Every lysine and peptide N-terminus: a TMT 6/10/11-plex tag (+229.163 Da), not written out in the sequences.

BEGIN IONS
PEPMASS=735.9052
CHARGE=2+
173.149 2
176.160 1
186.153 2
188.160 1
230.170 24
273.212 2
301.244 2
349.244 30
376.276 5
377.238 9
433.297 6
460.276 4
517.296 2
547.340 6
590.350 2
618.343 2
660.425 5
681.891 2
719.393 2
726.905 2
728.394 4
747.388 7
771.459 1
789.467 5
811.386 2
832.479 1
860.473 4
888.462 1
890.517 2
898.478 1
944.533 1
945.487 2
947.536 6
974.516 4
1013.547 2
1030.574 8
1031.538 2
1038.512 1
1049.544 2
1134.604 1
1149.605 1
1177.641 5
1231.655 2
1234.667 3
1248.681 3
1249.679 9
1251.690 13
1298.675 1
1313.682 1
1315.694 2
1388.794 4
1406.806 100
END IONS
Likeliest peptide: FM[Oxidation]GTELNGK
Conf.: secure
Chemical formula: C59[13C]8H109N13[15N]2O19S
Error: +0.3 ppm
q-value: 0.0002
Peak annotations: {"376.276": "y1", "433.297": "y2", "547.340": "y3", "660.425": "y4", "789.467": "y5", "890.517": "y6", "947.536": "y7", "377.238": "b1", "811.386": "b5", "1038.512": "b7", "771.459": "y5-H2O", "1030.574": "y8-CH4SO", "460.276": "b2-CH4SO", "517.296": "b3-CH4SO", "618.343": "b4-CH4SO", "747.388": "b5-CH4SO", "860.473": "b6-CH4SO", "974.516": "b7-CH4SO", "1031.538": "b8-CH4SO", "349.244": "a1", "726.905": "parent-H2O++", "230.170": "cleaved tag"}

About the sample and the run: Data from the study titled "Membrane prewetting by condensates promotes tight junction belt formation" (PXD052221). The biological source of the sample is Canis lupus familiaris. Conditions of this sample: strain: MDCK-II. The sample was digested using trypsin. Run on Orbitrap Fusion Lumos.